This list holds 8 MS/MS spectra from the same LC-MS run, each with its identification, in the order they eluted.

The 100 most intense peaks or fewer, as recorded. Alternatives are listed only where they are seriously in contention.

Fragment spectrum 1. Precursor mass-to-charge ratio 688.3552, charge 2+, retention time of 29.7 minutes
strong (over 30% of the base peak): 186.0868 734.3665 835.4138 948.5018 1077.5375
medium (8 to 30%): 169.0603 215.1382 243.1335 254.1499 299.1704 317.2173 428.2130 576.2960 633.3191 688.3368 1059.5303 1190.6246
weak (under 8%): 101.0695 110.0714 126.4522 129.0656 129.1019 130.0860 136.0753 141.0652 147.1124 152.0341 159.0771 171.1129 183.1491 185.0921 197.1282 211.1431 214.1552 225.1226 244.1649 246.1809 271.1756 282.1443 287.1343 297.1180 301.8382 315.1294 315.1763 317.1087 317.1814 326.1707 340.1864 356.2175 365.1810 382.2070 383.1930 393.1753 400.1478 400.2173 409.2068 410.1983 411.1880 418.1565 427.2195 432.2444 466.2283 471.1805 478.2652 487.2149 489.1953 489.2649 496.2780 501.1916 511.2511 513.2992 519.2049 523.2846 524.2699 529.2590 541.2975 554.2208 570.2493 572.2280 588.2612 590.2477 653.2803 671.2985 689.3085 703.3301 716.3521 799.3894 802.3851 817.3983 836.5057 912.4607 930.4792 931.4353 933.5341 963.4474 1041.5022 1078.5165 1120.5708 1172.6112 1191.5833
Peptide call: GQIEITTGSGDAVK
Estimated confidence: 99%
Modified residues: none; Calculated mass: 1374.6991 Da; From protein: Fucose-specific lectin (SMACR_08704, A0A8S8ZP26); Neutral mass: 1374.696 Da
Peak identities: 147.1124 = y1, 246.1809 = y2, 317.2173 = y3, 432.2444 = y4, 489.2649 = y5, 576.2960 = y6, 633.3191 = y7, 734.3665 = y8, 835.4138 = y9, 948.5018 = y10, 1077.5375 = y11, 1190.6246 = y12, 186.0868 = b2, 299.1704 = b3, 428.2130 = b4, 541.2975 = b5, 129.1019 = y1-H2O, 130.0860 = y1-NH3, 716.3521 = y8-H2O, 817.3983 = y9-H2O, 409.2068 = y9-H2O++, 930.4792 = y10-H2O, 1059.5303 = y11-H2O, 1172.6112 = y12-H2O, 169.0603 = b2-NH3, 282.1443 = b3-NH3, 410.1983 = b4-H2O, 411.1880 = b4-NH3, 523.2846 = b5-H2O, 524.2699 = b5-NH3, 271.1756 = a3, 400.2173 = a4, 513.2992 = a5, 141.0652 = int(TG-H2O), 159.0771 = int(TG), 171.1129 = int(AV), 197.1282 = int(IT-H2O), 215.1382 = int(IT), 225.1226 = int(IE-H2O), 243.1335 = int(IE), 317.1087 = int(GSGD), 356.2175 = int(IEI), 101.0695 = immonium Q

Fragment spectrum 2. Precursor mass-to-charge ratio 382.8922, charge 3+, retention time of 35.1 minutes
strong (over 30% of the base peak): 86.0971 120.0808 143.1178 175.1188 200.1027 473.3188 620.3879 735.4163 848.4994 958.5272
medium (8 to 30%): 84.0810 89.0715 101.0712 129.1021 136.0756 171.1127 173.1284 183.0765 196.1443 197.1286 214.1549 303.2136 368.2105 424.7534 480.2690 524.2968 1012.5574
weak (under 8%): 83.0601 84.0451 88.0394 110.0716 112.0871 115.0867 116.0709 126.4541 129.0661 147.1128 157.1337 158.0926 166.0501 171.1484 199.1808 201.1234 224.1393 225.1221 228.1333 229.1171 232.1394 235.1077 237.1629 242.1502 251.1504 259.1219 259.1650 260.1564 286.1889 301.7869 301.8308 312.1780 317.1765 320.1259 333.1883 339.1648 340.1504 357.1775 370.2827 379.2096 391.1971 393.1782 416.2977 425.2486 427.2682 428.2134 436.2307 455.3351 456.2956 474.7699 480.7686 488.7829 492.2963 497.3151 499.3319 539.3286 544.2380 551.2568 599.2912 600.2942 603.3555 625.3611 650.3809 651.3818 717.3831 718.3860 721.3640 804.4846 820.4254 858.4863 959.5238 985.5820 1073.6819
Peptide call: VAQLDFGIKR
Estimated confidence: 99%
Modified residues: none; Calculated mass: 1145.6557 Da; From protein: fumarate hydratase (SMACR_05224, A0A8S8ZTA8); Neutral mass: 1145.655 Da
Peak identities: 175.1188 = y1, 303.2136 = y2, 416.2977 = y3, 473.3188 = y4, 237.1629 = y4++, 620.3879 = y5, 735.4163 = y6, 368.2105 = y6++, 848.4994 = y7, 424.7534 = y7++, 488.7829 = y8++, 524.2968 = y9++, 171.1127 = b2, 158.0926 = y1-NH3, 286.1889 = y2-NH3, 456.2956 = y4-NH3, 603.3555 = y5-NH3, 480.2690 = y8-NH3++, 143.1178 = a2, 200.1027 = int(AQ), 201.1234 = int(LD-CO), 214.1549 = int(QL-CO), 229.1171 = int(LD), 242.1502 = int(QL), 320.1259 = int(DFG), 357.1775 = int(QLD), 428.2134 = int(AQLD), 84.0451 = immonium Q-NH3, 84.0810 = immonium K-NH3, 86.0971 = immonium L/I, 88.0394 = immonium D, 101.0712 = immonium Q, 112.0871 = immonium R-NH3, 120.0808 = immonium F, 480.7686 = y8-NH3++ 13C

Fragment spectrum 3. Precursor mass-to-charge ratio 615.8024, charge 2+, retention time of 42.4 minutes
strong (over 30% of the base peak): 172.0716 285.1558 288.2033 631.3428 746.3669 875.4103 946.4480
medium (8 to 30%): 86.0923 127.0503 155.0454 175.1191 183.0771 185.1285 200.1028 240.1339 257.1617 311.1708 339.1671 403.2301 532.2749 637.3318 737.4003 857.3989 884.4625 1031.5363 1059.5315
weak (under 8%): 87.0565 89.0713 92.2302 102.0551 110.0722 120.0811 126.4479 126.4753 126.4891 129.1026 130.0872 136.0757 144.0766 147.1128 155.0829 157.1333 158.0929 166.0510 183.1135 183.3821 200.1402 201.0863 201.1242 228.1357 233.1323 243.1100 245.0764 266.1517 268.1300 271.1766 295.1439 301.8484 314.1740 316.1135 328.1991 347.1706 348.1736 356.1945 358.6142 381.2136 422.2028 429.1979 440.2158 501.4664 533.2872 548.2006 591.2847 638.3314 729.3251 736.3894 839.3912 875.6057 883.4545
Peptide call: GNLAEDVEDIR
Estimated confidence: 99%
Modified residues: none; Calculated mass: 1229.5888 Da; From protein: Alpha-1,4 glucan phosphorylase (SMACR_09126, A0A8S8ZGG3); Neutral mass: 1229.590 Da
Peak identities: 175.1191 = y1, 288.2033 = y2, 403.2301 = y3, 532.2749 = y4, 631.3428 = y5, 746.3669 = y6, 875.4103 = y7, 946.4480 = y8, 1059.5315 = y9, 172.0716 = b2, 285.1558 = b3, 356.1945 = b4, 158.0929 = y1-NH3, 271.1766 = y2-NH3, 857.3989 = y7-H2O, 155.0454 = b2-NH3, 268.1300 = b3-NH3, 339.1671 = b4-NH3, 144.0766 = a2, 257.1617 = a3, 328.1991 = a4, 157.1333 = int(LA-CO), 183.0771 = int(AE-H2O), 185.1285 = int(LA), 200.1402 = int(NL-CO), 201.0863 = int(AE), 228.1357 = int(NL), 245.0764 = int(ED), 314.1740 = int(LAE), 316.1135 = int(AED), 429.1979 = int(LAED), 87.0565 = immonium N, 102.0551 = immonium E

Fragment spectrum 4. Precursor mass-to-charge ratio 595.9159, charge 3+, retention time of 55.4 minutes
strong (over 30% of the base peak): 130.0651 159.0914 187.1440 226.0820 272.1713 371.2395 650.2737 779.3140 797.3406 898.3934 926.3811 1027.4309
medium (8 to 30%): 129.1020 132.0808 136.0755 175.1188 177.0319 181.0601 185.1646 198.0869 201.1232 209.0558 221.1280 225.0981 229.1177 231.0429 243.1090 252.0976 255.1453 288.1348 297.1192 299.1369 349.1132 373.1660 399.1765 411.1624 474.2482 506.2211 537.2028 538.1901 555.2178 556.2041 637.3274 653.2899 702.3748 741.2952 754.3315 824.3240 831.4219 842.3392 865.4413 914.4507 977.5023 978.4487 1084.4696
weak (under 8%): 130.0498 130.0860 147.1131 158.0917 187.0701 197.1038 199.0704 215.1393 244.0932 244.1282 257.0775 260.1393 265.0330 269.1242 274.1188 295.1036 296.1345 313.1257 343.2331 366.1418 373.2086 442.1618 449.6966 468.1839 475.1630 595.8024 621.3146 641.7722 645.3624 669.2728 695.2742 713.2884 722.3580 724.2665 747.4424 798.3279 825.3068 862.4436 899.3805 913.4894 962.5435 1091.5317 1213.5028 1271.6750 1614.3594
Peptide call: QNADGSWTFC(gsh)VPR
Estimated confidence: 90%
Modified residues: glutathionylation on C10; Calculated mass: 1784.7247 Da; From protein: FAD dependent oxidoreductase domain-containing protein (SMACR_02862, A0A8S8ZS38); Neutral mass: 1784.726 Da
Peak identities: 175.1188 = y1, 272.1713 = y2, 371.2395 = y3, 779.3140 = y4, 926.3811 = y5, 1027.4309 = y6, 1213.5028 = y7, 243.1090 = b2, 158.0917 = y1-NH3, 255.1453 = y2-NH3, 641.7722 = y8-H2O++, 225.0981 = b2-H2O, 226.0820 = b2-NH3, 296.1345 = b3-H2O, 297.1192 = b3-NH3, 411.1624 = b4-H2O, 468.1839 = b5-H2O, 555.2178 = b6-H2O, 556.2041 = b6-NH3, 741.2952 = b7-H2O, 842.3392 = b8-H2O, 244.0932 = int(ADG), 159.0914 = immonium W

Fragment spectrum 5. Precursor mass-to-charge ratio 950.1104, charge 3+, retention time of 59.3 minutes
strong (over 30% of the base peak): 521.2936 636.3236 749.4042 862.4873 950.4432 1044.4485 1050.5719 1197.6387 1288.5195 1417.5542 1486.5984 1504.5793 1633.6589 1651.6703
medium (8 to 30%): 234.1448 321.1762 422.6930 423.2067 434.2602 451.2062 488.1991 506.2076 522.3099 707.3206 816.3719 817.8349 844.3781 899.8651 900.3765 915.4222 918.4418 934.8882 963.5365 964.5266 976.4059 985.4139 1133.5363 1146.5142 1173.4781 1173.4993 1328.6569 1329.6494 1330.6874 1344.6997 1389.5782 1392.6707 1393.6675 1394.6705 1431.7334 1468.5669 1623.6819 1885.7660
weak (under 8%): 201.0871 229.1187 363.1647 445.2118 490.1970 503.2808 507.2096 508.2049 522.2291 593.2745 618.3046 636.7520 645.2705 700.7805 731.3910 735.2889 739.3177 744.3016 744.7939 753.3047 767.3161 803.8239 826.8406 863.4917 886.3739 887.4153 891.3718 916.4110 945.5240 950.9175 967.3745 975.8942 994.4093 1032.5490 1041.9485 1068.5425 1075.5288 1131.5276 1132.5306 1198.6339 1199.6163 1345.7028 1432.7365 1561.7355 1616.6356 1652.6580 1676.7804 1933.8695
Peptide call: GAANHAANHAEEDESFFSTILN(deam)SLSSK
Estimated confidence: 99%
Modified residues: deamidation on N22; Calculated mass: 2847.2947 Da; From protein: DUF7721 domain-containing protein (SMACR_00186, A0A8S9A4J2); Neutral mass: 2847.309 Da
Peak identities: 234.1448 = y2, 321.1762 = y3, 434.2602 = y4, 521.2936 = y5, 636.3236 = y6, 749.4042 = y7, 862.4873 = y8, 963.5365 = y9, 1050.5719 = y10, 1197.6387 = y11, 1344.6997 = y12, 1431.7334 = y13, 1933.8695 = y17, 451.2062 = b5, 593.2745 = b7, 707.3206 = b8, 844.3781 = b9, 422.6930 = b9++, 915.4222 = b10, 1044.4485 = b11, 1173.4993 = b12, 1288.5195 = b13, 1417.5542 = b14, 1504.5793 = b15, 1651.6703 = b16, 899.8651 = b17++, 1885.7660 = b18, 503.2808 = y5-H2O, 618.3046 = y6-H2O, 731.3910 = y7-H2O, 945.5240 = y9-H2O, 1032.5490 = y10-H2O, 700.7805 = b14-NH3++, 1486.5984 = b15-H2O, 744.3016 = b15-NH3++, 1633.6589 = b16-H2O, 817.8349 = b16-NH3++, 891.3718 = b17-NH3++, 934.8882 = b18-NH3++, 985.4139 = b19-NH3++, 1041.9485 = b20-NH3++, 423.2067 = a5, 887.4153 = a10, 1389.5782 = a14, 1623.6819 = a16, 201.0871 = int(AE), 229.1187 = int(LN(deam)), 863.4917 = y8 13C, 1198.6339 = y11 13C, 1345.7028 = y12 13C, 1432.7365 = y13 13C

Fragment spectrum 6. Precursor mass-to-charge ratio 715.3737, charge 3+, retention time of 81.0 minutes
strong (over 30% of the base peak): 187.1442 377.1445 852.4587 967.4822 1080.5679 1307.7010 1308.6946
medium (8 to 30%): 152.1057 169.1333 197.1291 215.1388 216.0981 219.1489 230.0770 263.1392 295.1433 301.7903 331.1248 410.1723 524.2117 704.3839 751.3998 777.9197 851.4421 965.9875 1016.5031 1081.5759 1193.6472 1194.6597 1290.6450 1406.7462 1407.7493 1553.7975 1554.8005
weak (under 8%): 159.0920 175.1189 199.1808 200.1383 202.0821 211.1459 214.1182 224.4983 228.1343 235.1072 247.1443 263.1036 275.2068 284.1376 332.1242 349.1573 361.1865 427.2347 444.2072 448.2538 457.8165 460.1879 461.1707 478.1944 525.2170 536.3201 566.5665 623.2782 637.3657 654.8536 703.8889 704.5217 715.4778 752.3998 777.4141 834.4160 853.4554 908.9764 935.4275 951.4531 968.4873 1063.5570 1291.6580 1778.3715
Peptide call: LTNDFFVNLLDTNTAW(kyn)KK
Estimated confidence: 90%
Modified residues: oxidation to kynurenine on W16; Calculated mass: 2143.0950 Da; From protein: Catalase-peroxidase (katG, A0A8S8ZXI8); Neutral mass: 2143.099 Da
Peak identities: 275.2068 = y2, 536.3201 = y4, 637.3657 = y5, 751.3998 = y6, 852.4587 = y7, 967.4822 = y8, 1080.5679 = y9, 1193.6472 = y10, 1307.7010 = y11, 1406.7462 = y12, 703.8889 = y12++, 777.4141 = y13++, 215.1388 = b2, 444.2072 = b4, 951.4531 = b8, 448.2538 = y3-NH3, 197.1291 = b2-H2O, 187.1442 = a2, 200.1383 = int(NL-CO), 202.0821 = int(ND-CO), 214.1182 = int(VN), 216.0981 = int(TN), 219.1489 = int(FV-CO), 228.1343 = int(NL), 230.0770 = int(ND), 235.1072 = int(DF-CO), 247.1443 = int(FV), 263.1036 = int(DF), 295.1433 = int(FF), 331.1248 = int(TND), 361.1865 = int(FVN), 377.1445 = int(NDF), 410.1723 = int(DFF), 478.1944 = int(TNDF), 524.2117 = int(NDFF), 159.0920 = immonium W, 525.2170 = int(NDFF) 13C, 752.3998 = y6 13C, 853.4554 = y7 13C, 968.4873 = y8 13C, 1081.5759 = y9 13C, 1308.6946 = y11 13C, 1407.7493 = y12 13C

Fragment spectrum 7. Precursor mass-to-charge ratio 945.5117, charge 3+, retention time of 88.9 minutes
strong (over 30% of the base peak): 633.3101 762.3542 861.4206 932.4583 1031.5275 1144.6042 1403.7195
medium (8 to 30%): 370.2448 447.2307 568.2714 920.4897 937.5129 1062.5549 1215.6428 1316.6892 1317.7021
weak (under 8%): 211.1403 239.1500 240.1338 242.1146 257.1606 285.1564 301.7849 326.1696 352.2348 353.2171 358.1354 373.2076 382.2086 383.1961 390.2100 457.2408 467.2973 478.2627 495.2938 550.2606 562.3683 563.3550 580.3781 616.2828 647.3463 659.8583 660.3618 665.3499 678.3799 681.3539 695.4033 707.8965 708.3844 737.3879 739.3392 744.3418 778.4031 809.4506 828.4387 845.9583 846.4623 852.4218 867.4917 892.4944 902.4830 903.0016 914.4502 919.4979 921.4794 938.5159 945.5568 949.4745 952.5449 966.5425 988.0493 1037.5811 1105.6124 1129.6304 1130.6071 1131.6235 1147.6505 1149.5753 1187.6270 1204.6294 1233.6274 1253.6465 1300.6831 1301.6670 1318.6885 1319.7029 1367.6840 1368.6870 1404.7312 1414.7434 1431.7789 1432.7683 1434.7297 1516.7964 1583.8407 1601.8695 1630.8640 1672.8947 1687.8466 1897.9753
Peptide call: QKLPLN(deam)GGQPLGNLSTALVAVEWGSQR
Estimated confidence: 98%
Modified residues: deamidation on N6; Calculated mass: 2833.5086 Da; From protein: Inositol-1-monophosphatase (SMACR_00999, A0A8S8ZN28); Neutral mass: 2833.513 Da
Peak identities: 390.2100 = y3, 447.2307 = y4, 633.3101 = y5, 762.3542 = y6, 861.4206 = y7, 932.4583 = y8, 1031.5275 = y9, 1144.6042 = y10, 1215.6428 = y11, 1316.6892 = y12, 1403.7195 = y13, 1516.7964 = y14, 1630.8640 = y15, 1687.8466 = y16, 1897.9753 = y18, 257.1606 = b2, 370.2448 = b3, 467.2973 = b4, 580.3781 = b5, 695.4033 = b6, 809.4506 = b8, 937.5129 = b9, 1147.6505 = b11, 1318.6885 = b13, 659.8583 = b13++, 1431.7789 = b14, 845.9583 = b17++, 902.4830 = b18++, 616.2828 = y5-NH3, 744.3418 = y6-H2O, 914.4502 = y8-H2O, 239.1500 = b2-H2O, 240.1338 = b2-NH3, 352.2348 = b3-H2O, 353.2171 = b3-NH3, 562.3683 = b5-H2O, 563.3550 = b5-NH3, 678.3799 = b6-NH3, 919.4979 = b9-H2O, 920.4897 = b9-NH3, 1129.6304 = b11-H2O, 1130.6071 = b11-NH3, 1187.6270 = b12-NH3, 1300.6831 = b13-H2O, 1301.6670 = b13-NH3, 1414.7434 = b14-NH3, 707.8965 = b14-NH3++, 1601.8695 = b16-H2O, 1672.8947 = b17-H2O, 285.1564 = int(LGN), 326.1696 = int(PLN(deam)), 358.1354 = int(N(deam)GGQ), 373.2076 = int(LSTA), 382.2086 = int(PLGN), 495.2938 = int(PLGNL), 568.2714 = int(PLN(deam)GGQ), 938.5159 = b9 13C, 1317.7021 = y12 13C, 1319.7029 = b13 13C, 1404.7312 = y13 13C

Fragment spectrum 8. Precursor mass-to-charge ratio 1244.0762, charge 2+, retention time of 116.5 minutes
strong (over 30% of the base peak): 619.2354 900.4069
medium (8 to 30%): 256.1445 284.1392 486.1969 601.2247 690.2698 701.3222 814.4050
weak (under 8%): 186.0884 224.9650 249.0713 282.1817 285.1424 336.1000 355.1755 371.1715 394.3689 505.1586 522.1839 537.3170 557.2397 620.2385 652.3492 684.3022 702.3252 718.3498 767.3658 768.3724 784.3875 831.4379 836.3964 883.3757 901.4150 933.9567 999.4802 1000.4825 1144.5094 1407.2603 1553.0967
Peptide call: NAGFTNIISEDYYVPLAPWSDD
Estimated confidence: 90%
Modified residues: none; Calculated mass: 2486.1278 Da; From protein: Methyltransferase (SMACR_09744, A0A8S8ZB57); Neutral mass: 2486.138 Da
Peak identities: 249.0713 = y2, 336.1000 = y3, 522.1839 = y4, 619.2354 = y5, 690.2698 = y6, 900.4069 = y8, 999.4802 = y9, 186.0884 = b2, 718.3498 = b7, 831.4379 = b8, 601.2247 = y5-H2O, 701.3222 = b7-NH3, 814.4050 = b8-NH3, 1144.5094 = b11-H2O, 256.1445 = int(PW-CO), 282.1817 = int(PLA), 284.1392 = int(PW), 355.1755 = int(APW), 371.1715 = int(PWS), 486.1969 = int(PWSD), 285.1424 = int(PW) 13C, 620.2385 = y5 13C, 702.3252 = b7-NH3 13C, 901.4150 = y8 13C, 1000.4825 = y9 13C

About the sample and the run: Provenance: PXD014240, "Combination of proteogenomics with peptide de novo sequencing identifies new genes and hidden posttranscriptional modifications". The biological source of the sample is Sordaria macrospora. The peptides come from proteins digested with trypsin.